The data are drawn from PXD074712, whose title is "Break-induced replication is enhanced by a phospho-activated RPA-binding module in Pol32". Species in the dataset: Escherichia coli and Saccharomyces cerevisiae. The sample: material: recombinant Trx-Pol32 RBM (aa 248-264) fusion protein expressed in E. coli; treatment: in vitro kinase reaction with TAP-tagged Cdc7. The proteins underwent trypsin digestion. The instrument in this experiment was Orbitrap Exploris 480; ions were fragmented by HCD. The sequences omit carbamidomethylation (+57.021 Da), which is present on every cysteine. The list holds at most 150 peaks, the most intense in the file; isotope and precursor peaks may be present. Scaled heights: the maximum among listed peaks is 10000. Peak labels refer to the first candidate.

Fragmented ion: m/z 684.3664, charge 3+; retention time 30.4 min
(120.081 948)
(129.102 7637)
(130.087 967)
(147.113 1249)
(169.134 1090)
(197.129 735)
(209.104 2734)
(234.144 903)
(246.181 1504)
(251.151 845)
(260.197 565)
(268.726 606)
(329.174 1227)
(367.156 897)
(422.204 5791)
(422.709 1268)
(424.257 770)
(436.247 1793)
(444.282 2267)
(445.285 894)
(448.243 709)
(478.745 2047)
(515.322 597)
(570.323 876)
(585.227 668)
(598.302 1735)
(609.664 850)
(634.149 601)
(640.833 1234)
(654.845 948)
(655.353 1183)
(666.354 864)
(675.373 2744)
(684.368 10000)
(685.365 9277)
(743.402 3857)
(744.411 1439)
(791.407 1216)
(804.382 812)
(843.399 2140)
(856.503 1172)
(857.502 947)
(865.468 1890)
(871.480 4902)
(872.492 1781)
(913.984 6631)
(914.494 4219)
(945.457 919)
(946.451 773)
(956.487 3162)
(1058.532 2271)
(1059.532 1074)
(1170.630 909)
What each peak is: 147.113 = y1 +K, 234.144 = y2 +S, 444.282 = y4 +PL, 515.322 = y5 +A, 743.402 = y7 +PM, 856.503 = y8 +L, 209.104 = b2 +AH, 367.156 = b7 2+, 945.457 = b9 +VL, 1058.532 = b10 +I, 598.302 = b11 2+ +H, 654.845 = b12 2+ +L, 129.102 = y1-H2O, 130.087 = y1-NH3, 684.368 = prec 3+, 445.285 = y4 isotope, 655.353 = b12 2+ isotope, 744.411 = y7 isotope, 857.502 = y8 isotope, 1059.532 = b10 isotope
Matches:
1. AHNSGHEVLIHLPMAPLSK, probability 0.99
Precursor mass error: -0.4 ppm; Protein match: Uncharacterized protein YibQ (yibQ, P37691); Location: 68-86; Neutral mass: 2050.077 Da; Order not fixed by the main ion series: A1-H2, N3-E7, V8-L9, P13-M14, P16-L17